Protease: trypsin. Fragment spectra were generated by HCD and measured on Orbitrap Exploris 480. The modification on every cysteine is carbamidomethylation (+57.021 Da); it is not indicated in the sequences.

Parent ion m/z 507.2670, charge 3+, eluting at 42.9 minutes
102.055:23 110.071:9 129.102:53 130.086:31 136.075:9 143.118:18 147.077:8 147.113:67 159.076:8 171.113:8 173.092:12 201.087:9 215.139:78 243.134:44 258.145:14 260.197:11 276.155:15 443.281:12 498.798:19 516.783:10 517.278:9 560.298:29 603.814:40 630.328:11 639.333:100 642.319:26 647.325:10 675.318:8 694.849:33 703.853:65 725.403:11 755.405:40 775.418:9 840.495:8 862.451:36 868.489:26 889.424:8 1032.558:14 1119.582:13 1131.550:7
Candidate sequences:
1. IEASSGLSKEEIEK, 0.99
PTMs: none
Monoisotopic mass: 1518.7777 Da
Mass error: +1.0 ppm
Cleavages seen: 11 of 13
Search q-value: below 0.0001
Neutral mass: 1518.779 Da
Order not fixed by the main ion series: G6-L7
Marked peaks: {"147.113": "y1", "276.155": "y2", "647.325": "y5", "775.418": "y6", "862.451": "y7", "1032.558": "y9", "516.783": "y9++", "1119.582": "y10", "560.298": "y10++", "603.814": "y11++", "639.333": "y12++", "703.853": "y13++", "243.134": "b2", "1131.550": "b11", "129.102": "y1-H2O", "130.086": "y1-NH3", "258.145": "y2-H2O", "630.328": "y12-H2O++", "694.849": "y13-H2O++", "215.139": "a2", "143.118": "int. GL-CO", "159.076": "int. AS", "171.113": "int. GL", "173.092": "int. EA-CO", "201.087": "int. EA", "102.055": "immonium E"}